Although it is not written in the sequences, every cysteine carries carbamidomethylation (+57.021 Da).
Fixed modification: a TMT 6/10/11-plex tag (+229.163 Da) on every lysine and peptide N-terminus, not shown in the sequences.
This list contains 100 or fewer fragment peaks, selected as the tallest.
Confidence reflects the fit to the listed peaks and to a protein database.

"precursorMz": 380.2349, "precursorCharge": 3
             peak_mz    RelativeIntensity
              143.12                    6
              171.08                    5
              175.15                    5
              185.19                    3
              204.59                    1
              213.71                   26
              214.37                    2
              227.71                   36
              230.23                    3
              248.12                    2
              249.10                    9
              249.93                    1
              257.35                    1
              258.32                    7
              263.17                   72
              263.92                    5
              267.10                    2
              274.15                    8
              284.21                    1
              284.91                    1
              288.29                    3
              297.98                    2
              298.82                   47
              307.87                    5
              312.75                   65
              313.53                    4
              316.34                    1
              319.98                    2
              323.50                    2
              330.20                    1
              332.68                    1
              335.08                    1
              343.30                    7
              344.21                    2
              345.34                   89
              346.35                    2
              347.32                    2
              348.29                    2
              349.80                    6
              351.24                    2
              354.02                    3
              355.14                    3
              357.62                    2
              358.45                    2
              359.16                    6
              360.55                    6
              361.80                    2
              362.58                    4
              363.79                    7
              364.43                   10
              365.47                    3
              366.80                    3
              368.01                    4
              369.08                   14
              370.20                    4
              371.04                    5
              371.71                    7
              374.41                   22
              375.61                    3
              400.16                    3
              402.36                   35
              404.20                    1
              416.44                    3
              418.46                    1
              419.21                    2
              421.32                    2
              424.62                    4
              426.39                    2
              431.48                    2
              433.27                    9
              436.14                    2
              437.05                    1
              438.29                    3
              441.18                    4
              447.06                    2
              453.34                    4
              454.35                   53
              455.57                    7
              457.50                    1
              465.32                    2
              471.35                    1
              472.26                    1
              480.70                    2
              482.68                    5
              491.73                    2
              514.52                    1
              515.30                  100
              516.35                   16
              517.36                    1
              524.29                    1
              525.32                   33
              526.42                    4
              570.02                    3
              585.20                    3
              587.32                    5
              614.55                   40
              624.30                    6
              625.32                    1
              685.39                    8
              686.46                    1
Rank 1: SHAVLQVR (confidence 99%)
Elemental formula: C47[13C]4H88N15[15N]O13
Theoretical neutral mass: 1137.6821 Da
Matched intensity: 57%
Bond coverage: 6 of 7
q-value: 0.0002
Protein: Kinesin-related protein 10 (PAPYR_2782, A0ABQ8US77)
Protein positions: 273-280
Measured neutral mass: 1137.683 Da
Fragment assignments: 515.30 y4+, 263.17 b3++, 312.75 b4++, 454.35 b2+, 614.55 y5+, 227.71 b2++, 402.36 y3+, 525.32 b3+, 374.41 parent-H2O+++, 516.35 y4+ iso1, 369.08 b5++, 433.27 b6++, 685.39 y6+, 274.15 y2+, 624.30 b4+, 175.15 y1+, 526.42 b3+ iso1, 625.32 b4+ iso1, 686.46 y6+ iso1

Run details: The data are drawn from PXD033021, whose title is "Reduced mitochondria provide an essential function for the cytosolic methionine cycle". Organism(s): Paratrimastix pyriformis. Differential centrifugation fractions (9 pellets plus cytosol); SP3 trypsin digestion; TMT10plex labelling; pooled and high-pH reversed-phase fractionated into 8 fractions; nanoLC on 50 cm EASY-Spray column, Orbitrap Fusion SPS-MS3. Digest: trypsin. Spectra were acquired by CID fragmentation; the instrument was Orbitrap Fusion. The fragment scans are low resolution (about ±0.5 m/z).